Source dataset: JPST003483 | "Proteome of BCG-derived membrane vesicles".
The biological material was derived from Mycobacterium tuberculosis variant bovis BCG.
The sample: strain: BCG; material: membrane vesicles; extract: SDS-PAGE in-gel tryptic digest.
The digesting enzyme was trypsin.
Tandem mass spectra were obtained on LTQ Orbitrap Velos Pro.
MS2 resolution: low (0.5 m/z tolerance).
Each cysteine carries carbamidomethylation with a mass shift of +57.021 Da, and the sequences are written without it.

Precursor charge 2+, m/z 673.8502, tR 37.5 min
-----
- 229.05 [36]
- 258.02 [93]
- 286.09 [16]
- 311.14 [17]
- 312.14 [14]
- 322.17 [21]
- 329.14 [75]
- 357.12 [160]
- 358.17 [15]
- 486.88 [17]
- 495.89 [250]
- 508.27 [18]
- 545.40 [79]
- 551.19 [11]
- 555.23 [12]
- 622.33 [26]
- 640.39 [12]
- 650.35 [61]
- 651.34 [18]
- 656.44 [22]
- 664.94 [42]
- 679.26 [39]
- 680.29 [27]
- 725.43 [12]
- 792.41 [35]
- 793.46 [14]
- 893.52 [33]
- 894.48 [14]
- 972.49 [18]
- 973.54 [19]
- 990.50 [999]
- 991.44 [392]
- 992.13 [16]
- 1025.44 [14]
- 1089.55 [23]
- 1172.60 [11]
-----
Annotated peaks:
- y8, 990.50
- y8 13C, 991.44
- y8++, 495.89
- b4, 357.12
- b3, 258.02
- y9++, 545.40
- a4, 329.14
- b7-H2O, 650.35
- prec-H2O++, 664.94
- y5, 679.26
- y6, 792.41
- y7, 893.52
- y4, 622.33
- y9, 1089.55
- y2, 322.17
- b7-H2O 13C, 651.34
- y3, 508.27
- b4 13C, 358.17
- y6 13C, 793.46
- y7 13C, 894.48
- b10, 1025.44
- b6, 555.23
- b11, 1172.60
Call: AGEVPTLGNWFR - 99%
Elemental formula: C62H91N17O17 | Theoretical neutral mass: 1345.6779 Da | Bond coverage: 9 of 11 | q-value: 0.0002